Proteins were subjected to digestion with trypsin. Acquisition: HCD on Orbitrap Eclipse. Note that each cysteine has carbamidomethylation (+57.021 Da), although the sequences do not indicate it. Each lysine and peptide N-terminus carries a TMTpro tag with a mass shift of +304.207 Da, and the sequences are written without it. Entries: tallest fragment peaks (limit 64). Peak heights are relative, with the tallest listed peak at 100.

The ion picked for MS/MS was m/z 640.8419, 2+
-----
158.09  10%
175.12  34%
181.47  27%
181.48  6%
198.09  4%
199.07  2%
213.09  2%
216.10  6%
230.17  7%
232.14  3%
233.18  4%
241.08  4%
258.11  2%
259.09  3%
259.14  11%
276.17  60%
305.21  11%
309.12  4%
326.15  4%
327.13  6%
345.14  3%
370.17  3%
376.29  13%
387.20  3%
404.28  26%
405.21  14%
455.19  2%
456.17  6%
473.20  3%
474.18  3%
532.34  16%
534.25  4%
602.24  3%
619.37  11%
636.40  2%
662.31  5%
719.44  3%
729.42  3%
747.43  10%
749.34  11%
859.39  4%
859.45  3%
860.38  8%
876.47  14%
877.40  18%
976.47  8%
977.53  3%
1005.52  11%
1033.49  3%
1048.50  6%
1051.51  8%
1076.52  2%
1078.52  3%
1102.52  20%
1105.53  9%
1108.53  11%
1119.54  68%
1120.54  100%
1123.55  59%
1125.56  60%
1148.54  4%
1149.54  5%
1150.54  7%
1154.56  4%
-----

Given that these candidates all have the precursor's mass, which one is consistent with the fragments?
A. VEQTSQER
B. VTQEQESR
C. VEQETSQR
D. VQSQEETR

VQSQEETR, labeled D. Matching the b and y ions to the spectrum gives 4 for A, 3 for B, 3 for C and 13 for D.

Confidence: very high
Marked peaks: {"y1+": 175.12, "y2+": 276.17, "y3+": 405.21, "y4+": 534.25, "y5+": 662.31, "y6+": 749.34, "y7+": 877.40, "b1+": 404.28, "b2+": 532.34, "b3+": 619.37, "b4+": 747.43, "b5+": 876.47, "b6+": 1005.52, "y1-NH3+": 158.09, "y2-NH3+": 259.14, "y3-H2O+": 387.20, "y7-H2O+": 859.39, "y7-NH3+": 860.38, "b4-H2O+": 729.42, "b5-NH3+": 859.45, "a1+": 376.29, "a4+": 719.44, "a6+": 977.53, "internal SQE-H2O": 327.13, "internal SQE": 345.14, "internal QSQE": 473.20, "internal SQEE": 474.18, "whole tag": 305.21}